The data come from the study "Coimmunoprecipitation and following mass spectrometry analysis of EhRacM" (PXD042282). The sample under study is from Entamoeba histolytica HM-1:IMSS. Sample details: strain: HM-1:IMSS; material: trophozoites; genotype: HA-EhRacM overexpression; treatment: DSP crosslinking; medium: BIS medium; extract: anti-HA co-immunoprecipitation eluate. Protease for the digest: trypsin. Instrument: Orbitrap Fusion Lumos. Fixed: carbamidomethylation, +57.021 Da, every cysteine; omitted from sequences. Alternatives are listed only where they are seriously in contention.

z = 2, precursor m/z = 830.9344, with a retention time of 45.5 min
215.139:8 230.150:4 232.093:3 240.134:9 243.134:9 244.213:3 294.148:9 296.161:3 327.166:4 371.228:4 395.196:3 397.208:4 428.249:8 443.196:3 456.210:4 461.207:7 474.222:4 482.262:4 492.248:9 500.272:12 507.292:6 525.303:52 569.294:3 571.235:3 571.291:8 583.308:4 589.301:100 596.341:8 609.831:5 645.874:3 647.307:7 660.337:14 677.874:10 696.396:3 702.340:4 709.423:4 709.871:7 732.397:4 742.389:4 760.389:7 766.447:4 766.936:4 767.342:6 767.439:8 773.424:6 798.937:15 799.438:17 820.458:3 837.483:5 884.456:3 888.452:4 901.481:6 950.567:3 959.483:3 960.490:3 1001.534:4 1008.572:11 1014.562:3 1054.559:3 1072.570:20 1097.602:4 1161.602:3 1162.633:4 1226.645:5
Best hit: LEKEM[Oxidation]IQLAPPTM[Oxidation]K [0.99]
PTMs: oxidation on M5 and oxidation on M13 | Monoisotopic mass: 1659.8576 Da | Mass error: -2.0 ppm | Precursor neutral mass: 1659.854 Da | Residues whose order the peaks leave open: L1-E2, M13-K14
Explained peaks:
215.139 8 a2
230.150 4 y2-CH4SO
232.093 3 ?
240.134 9 ?
243.134 9 b2
244.213 3 ?
294.148 9 y2
296.161 3 int(PPT)
327.166 4 ?
371.228 4 b3
395.196 3 y3
397.208 4 ?
428.249 8 y4-CH4SO
443.196 3 int(PPTM[Oxidation])
456.210 4 ?
461.207 7 ?
474.222 4 ?
482.262 4 b4-H2O
492.248 9 y4
500.272 12 b4
507.292 6 ?
525.303 52 y5-CH4SO
569.294 3 ?
571.235 3 ?
571.291 8 y5-H2O
583.308 4 b5-CH4SO
589.301 100 y5
596.341 8 y6-CH4SO
609.831 5 ?
645.874 3 ?
647.307 7 b5
660.337 14 y6
677.874 10 y12-CH4SO(2+)
696.396 3 b6-CH4SO
702.340 4 ?
709.423 4 y7-CH4SO
709.871 7 y12(2+)
732.397 4 a6
742.389 4 ?
760.389 7 b6
766.447 4 ?
766.936 4 ?
767.342 6 ?
767.439 8 ?
773.424 6 y7
798.937 15 precursor-CH4SO(2+)
799.438 17 precursor-CH4SO(2+) isotope
820.458 3 ?
837.483 5 y8-CH4SO
884.456 3 y8-NH3
888.452 4 b7
901.481 6 y8
950.567 3 y9-CH4SO
959.483 3 ?
960.490 3 ?
1001.534 4 b8
1008.572 11 b9-CH4SO
1014.562 3 y9
1054.559 3 b9-H2O
1072.570 20 b9
1097.602 4 y10-CH4SO
1161.602 3 y10
1162.633 4 ?
1226.645 5 y11-CH4SO